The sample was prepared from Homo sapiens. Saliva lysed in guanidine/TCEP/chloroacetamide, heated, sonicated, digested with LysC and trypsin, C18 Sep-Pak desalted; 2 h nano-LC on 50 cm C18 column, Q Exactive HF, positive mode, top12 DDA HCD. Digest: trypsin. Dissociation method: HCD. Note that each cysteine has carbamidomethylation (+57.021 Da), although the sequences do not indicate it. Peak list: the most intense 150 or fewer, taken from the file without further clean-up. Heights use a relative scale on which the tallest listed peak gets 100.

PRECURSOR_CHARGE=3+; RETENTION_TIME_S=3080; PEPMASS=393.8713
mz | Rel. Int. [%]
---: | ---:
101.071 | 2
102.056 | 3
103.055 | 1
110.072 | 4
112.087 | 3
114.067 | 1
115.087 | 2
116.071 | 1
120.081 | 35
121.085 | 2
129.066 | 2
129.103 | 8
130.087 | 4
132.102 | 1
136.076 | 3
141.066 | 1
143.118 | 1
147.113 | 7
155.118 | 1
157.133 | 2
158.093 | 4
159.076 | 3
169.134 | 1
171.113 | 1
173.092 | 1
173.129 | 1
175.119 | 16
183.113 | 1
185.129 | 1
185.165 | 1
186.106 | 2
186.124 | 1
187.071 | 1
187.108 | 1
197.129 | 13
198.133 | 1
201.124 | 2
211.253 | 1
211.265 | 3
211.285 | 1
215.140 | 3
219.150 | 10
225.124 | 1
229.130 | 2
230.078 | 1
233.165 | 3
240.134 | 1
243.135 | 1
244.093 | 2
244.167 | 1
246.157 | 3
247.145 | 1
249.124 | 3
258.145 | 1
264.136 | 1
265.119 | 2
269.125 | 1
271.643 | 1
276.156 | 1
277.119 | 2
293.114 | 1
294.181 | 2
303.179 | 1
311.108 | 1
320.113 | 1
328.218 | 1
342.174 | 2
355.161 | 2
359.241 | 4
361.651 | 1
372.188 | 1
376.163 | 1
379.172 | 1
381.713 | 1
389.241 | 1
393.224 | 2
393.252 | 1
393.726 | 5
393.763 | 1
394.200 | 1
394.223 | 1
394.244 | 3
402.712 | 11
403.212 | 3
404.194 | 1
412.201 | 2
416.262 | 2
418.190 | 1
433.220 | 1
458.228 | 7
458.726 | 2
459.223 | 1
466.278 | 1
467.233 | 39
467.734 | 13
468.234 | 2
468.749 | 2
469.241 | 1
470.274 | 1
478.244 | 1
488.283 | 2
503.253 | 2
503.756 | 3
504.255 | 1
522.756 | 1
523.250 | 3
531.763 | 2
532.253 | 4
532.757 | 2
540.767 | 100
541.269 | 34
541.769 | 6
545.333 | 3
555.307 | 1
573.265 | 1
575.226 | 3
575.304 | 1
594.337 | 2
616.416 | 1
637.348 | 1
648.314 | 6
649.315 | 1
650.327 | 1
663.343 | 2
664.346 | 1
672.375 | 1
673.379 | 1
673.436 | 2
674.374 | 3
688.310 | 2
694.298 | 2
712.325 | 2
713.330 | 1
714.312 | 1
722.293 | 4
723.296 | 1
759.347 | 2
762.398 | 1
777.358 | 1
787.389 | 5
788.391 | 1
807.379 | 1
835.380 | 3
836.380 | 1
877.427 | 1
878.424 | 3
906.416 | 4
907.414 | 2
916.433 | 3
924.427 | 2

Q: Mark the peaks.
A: 102.056 imm. E, 112.087 imm. R-NH3, 120.081 imm. F, 121.085 imm. F 13C, 157.133 LA-CO internal, 158.093 y(1)-NH3, 175.119 y(1), 185.129 LA internal, 215.140 EL-CO internal, 219.150 a(2), 225.124 EL-H2O internal, 243.135 EL internal, 246.157 y(2), 247.145 b(2), 249.124 FE-CO internal, 277.119 FE internal, 359.241 y(3), 402.712 y(6)^2+, 403.212 y(6)^2+ 13C, 433.220 FER internal, 458.228 y(7)-H2O^2+, 458.726 y(7)-H2O^2+ 13C, 459.223 y(7)-H2O^2+ 13C2, 467.233 y(7)^2+, 467.734 y(7)^2+ 13C, 468.234 y(7)^2+ 13C2, 470.274 y(4)-H2O, 488.283 y(4), 531.763 y(8)-H2O^2+, 532.253 y(8)-NH3^2+, 532.757 y(8)-NH3^2+ 13C, 540.767 y(8)^2+, 541.269 y(8)^2+ 13C, 541.769 y(8)^2+ 13C2, 575.226 ERCE internal, 648.314 y(5), 649.315 y(5) 13C, 787.389 y(6)-NH3, 788.391 y(6)-NH3 13C, 916.433 b(7)-H2O

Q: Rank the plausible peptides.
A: VFERCELAR [near certain, 99%]

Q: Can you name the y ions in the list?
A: y1, y2, y3, y4, y5, y6, y7 and y8.

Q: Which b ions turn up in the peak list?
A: b2.

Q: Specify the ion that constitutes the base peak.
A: The peak at m/z 540.767 is assigned to y(8)^2+, which represents the last 8 residues (FERCELAR), charge 2+.